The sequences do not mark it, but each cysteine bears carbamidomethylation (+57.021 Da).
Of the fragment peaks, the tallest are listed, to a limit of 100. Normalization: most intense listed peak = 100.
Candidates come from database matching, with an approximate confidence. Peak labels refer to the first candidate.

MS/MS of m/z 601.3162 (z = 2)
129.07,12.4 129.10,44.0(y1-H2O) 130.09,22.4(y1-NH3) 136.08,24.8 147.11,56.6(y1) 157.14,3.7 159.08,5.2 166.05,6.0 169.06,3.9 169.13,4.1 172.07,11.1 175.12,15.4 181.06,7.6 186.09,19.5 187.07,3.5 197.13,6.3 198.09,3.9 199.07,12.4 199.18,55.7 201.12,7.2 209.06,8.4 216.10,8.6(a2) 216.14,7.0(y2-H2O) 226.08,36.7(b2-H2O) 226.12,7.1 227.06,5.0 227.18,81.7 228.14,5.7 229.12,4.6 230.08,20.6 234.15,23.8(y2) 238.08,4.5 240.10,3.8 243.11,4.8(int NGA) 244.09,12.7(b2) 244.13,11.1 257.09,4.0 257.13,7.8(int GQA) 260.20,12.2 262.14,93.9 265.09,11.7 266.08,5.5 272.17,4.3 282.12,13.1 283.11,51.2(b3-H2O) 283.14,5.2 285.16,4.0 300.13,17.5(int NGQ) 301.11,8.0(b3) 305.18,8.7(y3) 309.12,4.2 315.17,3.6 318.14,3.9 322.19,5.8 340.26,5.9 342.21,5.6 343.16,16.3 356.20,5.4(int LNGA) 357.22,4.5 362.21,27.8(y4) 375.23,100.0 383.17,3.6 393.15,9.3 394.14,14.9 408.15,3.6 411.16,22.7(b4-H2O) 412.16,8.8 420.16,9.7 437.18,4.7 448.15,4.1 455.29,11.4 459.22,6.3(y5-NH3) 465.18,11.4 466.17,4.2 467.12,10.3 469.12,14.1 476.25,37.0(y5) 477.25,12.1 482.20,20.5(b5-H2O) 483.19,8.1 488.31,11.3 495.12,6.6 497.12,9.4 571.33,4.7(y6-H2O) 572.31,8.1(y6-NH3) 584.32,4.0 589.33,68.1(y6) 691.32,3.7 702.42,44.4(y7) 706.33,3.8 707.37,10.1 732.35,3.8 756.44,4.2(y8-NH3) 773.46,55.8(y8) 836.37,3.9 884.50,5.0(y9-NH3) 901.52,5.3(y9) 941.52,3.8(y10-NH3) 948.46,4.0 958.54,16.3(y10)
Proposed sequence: ENGQAILNGASK, firm, 99%
Modified residues: none | Elemental formula: C49H84N16O19 | Calculated mass: 1200.6099 Da | Matched intensity: 43% | Observed mass: 1200.618 Da

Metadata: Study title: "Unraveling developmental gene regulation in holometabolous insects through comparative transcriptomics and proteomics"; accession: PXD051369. The biological material was derived from Bombyx mori. Conditions of this sample: material: whole animal; time: egg, freshly laid (white); stage: egg. Protein cleavage by trypsin. Peptides were fragmented with HCD and the spectra were recorded on Orbitrap Exploris 480.